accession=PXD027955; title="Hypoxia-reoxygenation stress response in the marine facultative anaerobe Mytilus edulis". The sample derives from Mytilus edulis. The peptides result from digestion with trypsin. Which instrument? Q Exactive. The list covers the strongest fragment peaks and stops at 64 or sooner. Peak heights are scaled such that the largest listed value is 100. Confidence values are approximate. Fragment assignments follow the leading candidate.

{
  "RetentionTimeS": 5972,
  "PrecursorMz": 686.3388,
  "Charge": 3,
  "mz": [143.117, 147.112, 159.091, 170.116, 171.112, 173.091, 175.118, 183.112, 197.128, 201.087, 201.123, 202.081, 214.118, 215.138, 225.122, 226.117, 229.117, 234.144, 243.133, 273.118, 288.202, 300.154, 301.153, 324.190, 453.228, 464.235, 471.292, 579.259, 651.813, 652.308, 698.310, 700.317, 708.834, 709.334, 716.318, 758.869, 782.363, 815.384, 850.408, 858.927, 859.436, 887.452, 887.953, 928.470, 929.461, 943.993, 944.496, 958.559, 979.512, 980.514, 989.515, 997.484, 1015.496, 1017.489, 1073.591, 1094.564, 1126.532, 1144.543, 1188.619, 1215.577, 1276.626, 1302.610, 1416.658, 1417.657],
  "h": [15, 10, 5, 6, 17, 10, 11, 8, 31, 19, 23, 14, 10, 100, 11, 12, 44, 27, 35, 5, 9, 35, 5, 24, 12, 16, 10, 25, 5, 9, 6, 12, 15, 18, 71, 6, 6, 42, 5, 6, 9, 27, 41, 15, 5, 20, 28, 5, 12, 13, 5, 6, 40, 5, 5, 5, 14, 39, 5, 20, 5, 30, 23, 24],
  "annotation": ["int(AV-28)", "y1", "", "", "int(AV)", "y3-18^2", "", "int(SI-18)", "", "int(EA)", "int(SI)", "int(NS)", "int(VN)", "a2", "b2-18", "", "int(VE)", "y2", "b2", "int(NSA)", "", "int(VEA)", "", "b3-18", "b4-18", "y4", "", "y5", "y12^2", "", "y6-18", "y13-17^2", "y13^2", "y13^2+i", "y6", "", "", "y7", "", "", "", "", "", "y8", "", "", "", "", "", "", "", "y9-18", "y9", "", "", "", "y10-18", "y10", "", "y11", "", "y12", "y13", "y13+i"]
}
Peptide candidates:
* EIVEAVNSAESIVHDTESK: 99%
Elemental formula: C86H141N23O35
Calculated monoisotopic mass: 2055.9960 Da
Mass error: -0.7 ppm
Intensity explained: 73%
Bond coverage: 13 of 18
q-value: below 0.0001
Observed mass: 2055.995 Da